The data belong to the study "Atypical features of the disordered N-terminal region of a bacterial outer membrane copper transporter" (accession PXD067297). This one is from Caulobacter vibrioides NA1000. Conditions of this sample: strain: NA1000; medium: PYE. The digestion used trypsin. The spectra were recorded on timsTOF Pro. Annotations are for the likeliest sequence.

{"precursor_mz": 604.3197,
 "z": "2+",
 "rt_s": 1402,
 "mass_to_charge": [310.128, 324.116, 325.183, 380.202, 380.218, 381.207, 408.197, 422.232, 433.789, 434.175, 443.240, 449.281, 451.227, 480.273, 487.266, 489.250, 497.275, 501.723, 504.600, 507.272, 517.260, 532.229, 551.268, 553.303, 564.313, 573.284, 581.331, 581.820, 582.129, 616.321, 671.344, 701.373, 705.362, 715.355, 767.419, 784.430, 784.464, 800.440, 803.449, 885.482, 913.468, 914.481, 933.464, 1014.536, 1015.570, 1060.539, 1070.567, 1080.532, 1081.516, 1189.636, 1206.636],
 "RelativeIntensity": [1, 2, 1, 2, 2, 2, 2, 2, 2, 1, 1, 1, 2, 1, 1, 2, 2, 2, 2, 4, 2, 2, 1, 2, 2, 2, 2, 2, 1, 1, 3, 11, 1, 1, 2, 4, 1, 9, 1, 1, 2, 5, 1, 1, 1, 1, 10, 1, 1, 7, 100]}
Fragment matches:
451.23,y3 +FER
564.31,y4 +L
701.37,y5 +H
800.44,y6 +V
1070.57,y9 +GNV
408.20,b4
507.27,b5 +V
517.26,b9++
489.25,b5-H2O
380.20,a4
Possible peptides:
1) HGNVVHLFER - 98%
Monoisotopic mass: 1206.6258 Da | Error: -0.8 ppm | Share of listed intensity explained: 21% | Bonds covered: 6 of 9 | Order not shown by the fragments: G2-V4, F8-E9